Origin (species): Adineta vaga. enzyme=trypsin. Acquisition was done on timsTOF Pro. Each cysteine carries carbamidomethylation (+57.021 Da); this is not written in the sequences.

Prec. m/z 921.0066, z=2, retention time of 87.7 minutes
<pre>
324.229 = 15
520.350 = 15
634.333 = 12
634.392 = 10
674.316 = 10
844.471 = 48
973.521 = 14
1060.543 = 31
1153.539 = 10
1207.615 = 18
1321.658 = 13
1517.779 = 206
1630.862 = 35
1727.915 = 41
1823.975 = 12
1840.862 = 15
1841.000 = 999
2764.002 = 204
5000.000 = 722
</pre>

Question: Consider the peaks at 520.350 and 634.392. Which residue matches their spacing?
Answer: They sit 114.042 apart, and that matches asparagine (N) (residue mass 114.043).

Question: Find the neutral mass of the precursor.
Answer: A neutral mass of 1839.999 Da follows from (m/z − 1.00728) × 2.

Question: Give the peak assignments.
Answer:
634.333,y5+
844.471,y7+ +PI
973.521,y8+ +E
1060.543,y9+ +S
1207.615,y10+ +F
1321.658,y11+ +N
1517.779,y13+ +PV
1630.862,y14+ +I
1727.915,y15+ +P
324.229,b3+ +IPI
520.350,b5+ +PV
634.392,b6+ +N
1841.000,parent+

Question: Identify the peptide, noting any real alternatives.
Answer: IPIPVNFSEPISMLQR
Posterior probability: 0.99
Next best: n/a

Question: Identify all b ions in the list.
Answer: b3, b5 and b6.

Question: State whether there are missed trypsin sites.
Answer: Missed cleavages: none.

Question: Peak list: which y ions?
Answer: y5, y7, y8, y9, y10, y11, y13, y14 and y15.